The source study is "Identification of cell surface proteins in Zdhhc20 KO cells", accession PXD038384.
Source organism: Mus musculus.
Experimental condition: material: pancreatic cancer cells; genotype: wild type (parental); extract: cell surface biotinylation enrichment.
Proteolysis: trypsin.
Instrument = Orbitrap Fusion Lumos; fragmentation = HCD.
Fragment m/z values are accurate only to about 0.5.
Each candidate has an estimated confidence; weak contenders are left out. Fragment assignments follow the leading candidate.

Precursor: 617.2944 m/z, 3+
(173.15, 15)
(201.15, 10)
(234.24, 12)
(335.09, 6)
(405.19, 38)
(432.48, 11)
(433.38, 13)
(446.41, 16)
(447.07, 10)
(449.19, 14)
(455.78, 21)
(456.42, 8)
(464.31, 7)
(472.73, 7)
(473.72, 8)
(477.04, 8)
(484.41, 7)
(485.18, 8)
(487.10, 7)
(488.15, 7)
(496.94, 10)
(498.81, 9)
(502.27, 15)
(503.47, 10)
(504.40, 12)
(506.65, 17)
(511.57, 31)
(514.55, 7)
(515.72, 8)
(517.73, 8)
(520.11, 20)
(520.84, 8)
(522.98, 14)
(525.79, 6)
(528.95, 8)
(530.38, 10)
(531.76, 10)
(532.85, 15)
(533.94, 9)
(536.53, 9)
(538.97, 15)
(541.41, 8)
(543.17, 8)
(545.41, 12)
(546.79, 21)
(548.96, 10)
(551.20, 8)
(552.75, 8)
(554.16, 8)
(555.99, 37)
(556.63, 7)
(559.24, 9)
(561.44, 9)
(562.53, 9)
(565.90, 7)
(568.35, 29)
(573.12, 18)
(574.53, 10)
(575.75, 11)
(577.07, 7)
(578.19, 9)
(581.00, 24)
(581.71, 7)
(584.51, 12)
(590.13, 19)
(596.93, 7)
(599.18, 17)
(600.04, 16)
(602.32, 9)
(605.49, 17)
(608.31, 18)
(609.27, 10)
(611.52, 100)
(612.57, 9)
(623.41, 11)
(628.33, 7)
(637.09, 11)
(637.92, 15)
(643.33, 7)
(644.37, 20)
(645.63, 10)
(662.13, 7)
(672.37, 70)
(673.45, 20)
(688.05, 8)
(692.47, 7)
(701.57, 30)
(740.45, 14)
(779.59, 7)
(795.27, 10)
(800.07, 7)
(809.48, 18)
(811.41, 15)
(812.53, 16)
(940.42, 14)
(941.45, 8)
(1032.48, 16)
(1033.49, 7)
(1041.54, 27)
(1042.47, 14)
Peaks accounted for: 234.24 y2 +SK, 335.09 y3 +T, 449.19 y4 +N, 740.45 y6 +YQ, 811.41 y7 +A, 940.42 y8 +E, 1041.54 y9 +T, 590.13 y10++ +H, 502.27 b4, 672.37 b6 +AV, 809.48 b7 +H, 405.19 b7++, 455.78 b8++ +T, 555.99 b10++ +EA, 701.57 b12++ +YQ, 485.18 b4-NH3, 511.57 b9-H2O++, 628.33 b11-H2O++, 692.47 b12-H2O++, 611.52 parent-H2O+++, 673.45 b6 iso1, 941.45 y8 iso1, 1042.47 y9 iso1
Putative peptide: ERESAVHTEAYQNTSK
Chance of being right: 0.99
Modified residues: none
Chemical formula: C76H120N24O30
Theoretical neutral mass: 1848.8602 Da
Precursor error: +0.6 ppm
Intensity explained: 39%
Cleavages seen: 9 of 15
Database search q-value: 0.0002
From protein: Ribosome quality control complex subunit NEMF (Nemf, Q8CCP0)
Location: 834-849
Species: Mus musculus
Measured neutral mass: 1848.861 Da
Order not fixed by the main ion series: E1-S4, A5-V6, Y11-Q12, S15-K16